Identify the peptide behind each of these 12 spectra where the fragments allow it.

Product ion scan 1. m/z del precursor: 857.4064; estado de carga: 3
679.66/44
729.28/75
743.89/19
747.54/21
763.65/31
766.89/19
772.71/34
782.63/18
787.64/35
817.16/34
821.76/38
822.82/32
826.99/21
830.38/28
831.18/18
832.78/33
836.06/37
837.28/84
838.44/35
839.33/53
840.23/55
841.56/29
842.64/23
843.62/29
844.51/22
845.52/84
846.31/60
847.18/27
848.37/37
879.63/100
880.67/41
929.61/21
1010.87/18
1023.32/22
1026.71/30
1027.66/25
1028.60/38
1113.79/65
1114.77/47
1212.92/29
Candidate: VRPQFEDEGPMAVSFPDDYTIR as its M+1 isotope
Confidence: tentative
Peak annotations: 679.66 is b12^2 | 729.28 is b13^2 | 747.54 is y13-H2O^2 | 772.71 is b14^2 | 782.63 is y6 | 879.63 is y7 | 880.67 is y7 M+1 | 1026.71 is y8 | 1027.66 is y8 M+1 | 1113.79 is y9 | 1114.77 is y9 M+1 | 1212.92 is y10

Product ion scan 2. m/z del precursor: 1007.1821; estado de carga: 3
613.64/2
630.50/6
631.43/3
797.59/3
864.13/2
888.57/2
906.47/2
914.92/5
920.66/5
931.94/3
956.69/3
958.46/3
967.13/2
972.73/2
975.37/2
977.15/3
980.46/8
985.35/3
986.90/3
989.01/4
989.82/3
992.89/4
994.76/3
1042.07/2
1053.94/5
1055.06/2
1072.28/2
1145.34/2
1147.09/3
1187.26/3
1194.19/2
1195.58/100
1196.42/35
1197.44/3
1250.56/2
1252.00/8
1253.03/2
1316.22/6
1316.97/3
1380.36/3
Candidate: FIQQIPSVFGQVADGVSEFKPTPEQN(deam)R
Confidence: speculative
Other contenders: FIQQIPSVFGQVADGVSEFKPTPEQ(deam)NR (speculative); FIQQIPSVFGQ(deam)VADGVSEFKPTPEQNR (speculative)
The fragments leave the site open.
Peak annotations (best match): 630.50 is b5 | 631.43 is b5 M+1 | 980.46 is y18^2 | 1053.94 is y19^2 | 1147.09 is y21^2 | 1195.58 is y22^2 | 1252.00 is y23^2 | 1316.22 is y24^2 | 1380.36 is y25^2

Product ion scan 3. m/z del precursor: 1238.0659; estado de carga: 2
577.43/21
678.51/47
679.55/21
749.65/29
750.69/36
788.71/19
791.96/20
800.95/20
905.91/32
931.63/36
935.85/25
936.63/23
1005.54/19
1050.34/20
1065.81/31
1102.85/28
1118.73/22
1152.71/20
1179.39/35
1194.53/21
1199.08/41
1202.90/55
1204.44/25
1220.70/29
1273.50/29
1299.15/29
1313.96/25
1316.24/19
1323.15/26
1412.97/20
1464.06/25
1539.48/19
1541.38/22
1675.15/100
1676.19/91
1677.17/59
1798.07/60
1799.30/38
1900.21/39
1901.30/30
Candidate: no confident match

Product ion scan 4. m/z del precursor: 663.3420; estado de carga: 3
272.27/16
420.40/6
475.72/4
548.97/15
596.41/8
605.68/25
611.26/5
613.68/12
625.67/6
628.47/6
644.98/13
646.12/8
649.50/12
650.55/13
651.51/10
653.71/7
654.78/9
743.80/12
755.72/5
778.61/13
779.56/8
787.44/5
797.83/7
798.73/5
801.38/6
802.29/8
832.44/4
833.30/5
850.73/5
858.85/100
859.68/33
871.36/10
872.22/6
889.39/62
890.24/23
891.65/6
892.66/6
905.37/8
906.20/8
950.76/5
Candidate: LPPRPPGYAFIEFDDPR as its M+1 isotope
Confidence: firm
Explained intensity: 55%
Peak annotations: 272.27 is y2 | 475.72 is b9^2 | 548.97 is b10^2 | 596.41 is b11-H2O^2 | 605.68 is b11^2 | 649.50 is y5 | 743.80 is b13^2 | 778.61 is y6 | 779.56 is y6 M+1 | 801.38 is b14^2 | 858.85 is b15^2 | 889.39 is y15^2 | 891.65 is y7

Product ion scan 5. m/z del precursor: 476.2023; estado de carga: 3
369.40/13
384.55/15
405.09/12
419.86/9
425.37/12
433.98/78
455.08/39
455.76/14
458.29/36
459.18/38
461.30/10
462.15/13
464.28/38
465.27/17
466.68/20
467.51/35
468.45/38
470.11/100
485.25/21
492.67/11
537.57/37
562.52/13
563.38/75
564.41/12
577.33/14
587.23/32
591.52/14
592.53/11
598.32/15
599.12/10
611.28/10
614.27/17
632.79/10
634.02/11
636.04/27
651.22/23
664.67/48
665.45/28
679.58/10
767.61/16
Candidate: VGMM(diox)THFM(ox)PDGR
Confidence: tentative
Other contenders: VGM(ox)MTHFM(diox)PDGR (speculative); VGM(ox)M(diox)THFMPDGR (speculative)
The fragments leave the site open.
Peak annotations (best match): 598.32 is b10^2 | 636.04 is y10^2 | 664.67 is y11^2

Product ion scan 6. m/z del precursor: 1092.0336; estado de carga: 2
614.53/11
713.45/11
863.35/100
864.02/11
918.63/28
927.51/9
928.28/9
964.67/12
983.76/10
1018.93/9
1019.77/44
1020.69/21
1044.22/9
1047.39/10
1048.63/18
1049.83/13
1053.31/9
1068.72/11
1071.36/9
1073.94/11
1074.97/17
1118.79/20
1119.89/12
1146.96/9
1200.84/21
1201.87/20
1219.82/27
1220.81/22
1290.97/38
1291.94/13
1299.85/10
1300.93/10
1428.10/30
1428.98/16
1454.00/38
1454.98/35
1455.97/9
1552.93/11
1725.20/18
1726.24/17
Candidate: VDTNSNVYATVTGN(deam)EVSQGVK
Confidence: tentative
Other contenders: VDTNSNVYATVTGNEVSQ(deam)GVK (speculative)
The fragments leave the site open.
Peak annotations (best match): 614.53 is b6-NH3 | 713.45 is b7-NH3 | 918.63 is y9 | 964.67 is b9 | 1019.77 is y10 | 1020.69 is y10 M+1 | 1048.63 is b10-NH3 | 1049.83 is b10-NH3 M+1 | 1118.79 is y11 | 1119.89 is y11 M+1 | 1219.82 is y12 | 1220.81 is y12 M+1 | 1290.97 is y13 | 1291.94 is y13 M+1 | 1454.00 is y14 | 1454.98 is y14 M+1 | 1552.93 is y15

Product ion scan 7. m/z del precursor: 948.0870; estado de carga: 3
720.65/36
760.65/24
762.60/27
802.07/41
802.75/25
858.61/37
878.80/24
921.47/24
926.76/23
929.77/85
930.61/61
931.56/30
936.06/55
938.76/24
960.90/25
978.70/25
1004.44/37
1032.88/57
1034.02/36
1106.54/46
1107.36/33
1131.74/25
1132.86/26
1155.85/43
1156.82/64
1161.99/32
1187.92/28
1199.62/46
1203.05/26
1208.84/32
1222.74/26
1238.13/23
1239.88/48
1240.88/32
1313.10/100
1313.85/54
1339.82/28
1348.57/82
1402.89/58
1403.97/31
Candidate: YSVGIDDFDNLYGSSDDTDM(ox)VAQVAK as its M+1 isotope
Confidence: tentative
Other contenders: YSVGIDDFDN(deam)LYGSSDDTDM(ox)VAQVAK (speculative)
The extra dalton could be deamidation or an isotope peak.
Peak annotations (best match): 720.65 is y14^2 | 762.60 is y7 | 802.07 is y15^2 | 858.61 is y16^2 | 978.70 is y9 | 1208.84 is y11 | 1222.74 is b11-NH3 | 1239.88 is b11 | 1240.88 is b11 M+1 | 1339.82 is y25^2 | 1348.57 is b25^2 | 1402.89 is b12 | 1403.97 is b12 M+1

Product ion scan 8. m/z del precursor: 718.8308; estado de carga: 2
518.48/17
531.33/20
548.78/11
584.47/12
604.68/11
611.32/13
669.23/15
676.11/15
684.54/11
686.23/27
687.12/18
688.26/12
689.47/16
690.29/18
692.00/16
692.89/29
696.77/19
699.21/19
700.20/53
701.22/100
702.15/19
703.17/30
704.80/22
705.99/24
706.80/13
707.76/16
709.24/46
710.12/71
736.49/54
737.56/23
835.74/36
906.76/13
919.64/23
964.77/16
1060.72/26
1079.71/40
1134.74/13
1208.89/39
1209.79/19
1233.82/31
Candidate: VEEDEVW(diox)SQVGK
Confidence: good
Mass error: +0.2 ppm; Explained intensity: 38%
Peak annotations: 518.48 is y5 | 584.47 is b5-H2O | 710.12 is precursor-H2O^2 | 736.49 is y6 | 737.56 is y6 M+1 | 835.74 is y7 | 919.64 is b7 | 964.77 is y8 | 1079.71 is y9 | 1134.74 is b9 | 1208.89 is y10 | 1209.79 is y10 M+1 | 1233.82 is b10

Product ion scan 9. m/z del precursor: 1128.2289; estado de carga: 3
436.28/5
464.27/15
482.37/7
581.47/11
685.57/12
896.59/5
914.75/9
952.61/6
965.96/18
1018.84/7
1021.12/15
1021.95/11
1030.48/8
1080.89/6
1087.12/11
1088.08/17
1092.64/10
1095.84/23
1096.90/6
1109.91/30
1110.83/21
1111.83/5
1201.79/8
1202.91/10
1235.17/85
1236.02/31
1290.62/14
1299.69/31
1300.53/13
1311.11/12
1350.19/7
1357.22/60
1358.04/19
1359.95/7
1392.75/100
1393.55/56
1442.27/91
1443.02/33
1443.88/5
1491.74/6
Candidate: EPSSVVADEPVVDQPASHLDAEPVEVPEQ(deam)LAK
Confidence: speculative
Other contenders: EPSSVVADEPVVDQ(deam)PASHLDAEPVEVPEQLAK (speculative)
The fragments leave the site open.
Peak annotations (best match): 482.37 is b5-H2O | 581.47 is b6-H2O | 914.75 is y8 or b9 | 1030.48 is y19^2 | 1092.64 is b11-H2O | 1235.17 is b24^2 or y23^2 | 1299.69 is b25^2 or y24^2 | 1311.11 is y12 | 1357.22 is y25^2 | 1392.75 is y26^2 | 1442.27 is y27^2

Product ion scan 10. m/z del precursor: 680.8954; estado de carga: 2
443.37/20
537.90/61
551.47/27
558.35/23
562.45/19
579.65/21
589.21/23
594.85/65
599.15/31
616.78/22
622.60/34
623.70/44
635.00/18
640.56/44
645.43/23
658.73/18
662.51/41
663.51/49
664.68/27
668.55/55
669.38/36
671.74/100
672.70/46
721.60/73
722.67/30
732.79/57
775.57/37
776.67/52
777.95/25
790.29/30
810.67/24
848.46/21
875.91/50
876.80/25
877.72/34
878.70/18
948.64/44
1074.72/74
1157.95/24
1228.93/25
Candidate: VLTVAGVGIYALAN
Confidence: firm
Mass error: +0.0 ppm; Explained intensity: 32%
Peak annotations: 551.47 is y5 | 622.60 is b7-H2O | 640.56 is b7 | 671.74 is precursor-H2O^2 | 721.60 is y7 | 722.67 is y7 M+1 | 810.67 is b9 | 877.72 is y9 | 878.70 is y9 M+1 | 948.64 is y10 | 1157.95 is b12 | 1228.93 is b13

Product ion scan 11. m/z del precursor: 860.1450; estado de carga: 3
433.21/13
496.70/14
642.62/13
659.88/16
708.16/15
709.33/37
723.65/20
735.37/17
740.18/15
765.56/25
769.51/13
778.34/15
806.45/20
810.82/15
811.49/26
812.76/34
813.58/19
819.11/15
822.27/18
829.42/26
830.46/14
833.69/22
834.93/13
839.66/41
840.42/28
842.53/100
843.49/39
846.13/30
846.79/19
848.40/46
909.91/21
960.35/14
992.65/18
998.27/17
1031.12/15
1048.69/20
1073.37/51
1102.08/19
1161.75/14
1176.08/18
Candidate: TPIQPINAVGAAIAVLGTFFYSQAK as its M+1 isotope
Confidence: tentative
Other contenders: TPIQPIN(deam)AVGAAIAVLGTFFYSQAK (speculative)
The extra dalton could be deamidation or an isotope peak.
Peak annotations (best match): 433.21 is y4 | 709.33 is b15^2 | 765.56 is b16^2 | 1048.69 is y9 | 1073.37 is b21^2 | 1161.75 is y10

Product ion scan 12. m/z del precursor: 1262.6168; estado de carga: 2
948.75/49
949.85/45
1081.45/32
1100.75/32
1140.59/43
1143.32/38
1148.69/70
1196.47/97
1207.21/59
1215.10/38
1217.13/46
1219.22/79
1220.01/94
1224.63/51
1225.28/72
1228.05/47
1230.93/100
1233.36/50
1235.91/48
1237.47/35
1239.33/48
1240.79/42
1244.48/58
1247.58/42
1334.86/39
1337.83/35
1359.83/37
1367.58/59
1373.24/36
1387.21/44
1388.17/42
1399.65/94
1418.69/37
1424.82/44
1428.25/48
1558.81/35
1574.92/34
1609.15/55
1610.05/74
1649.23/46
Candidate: SAGNVASGDGVTSNSASLSTDSGVAALK as its M+1 isotope
Confidence: tentative
Peak annotations: 948.75 is y10 | 1148.69 is y12 | 1220.01 is y13 | 1609.15 is y17

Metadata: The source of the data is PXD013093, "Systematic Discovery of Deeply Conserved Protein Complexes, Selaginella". Biological source: Selaginella moellendorffii. Proteolysis was carried out with trypsin. The mass spectrometer used for acquisition was Orbitrap Fusion Lumos. MS2 resolution: low (0.5 m/z tolerance).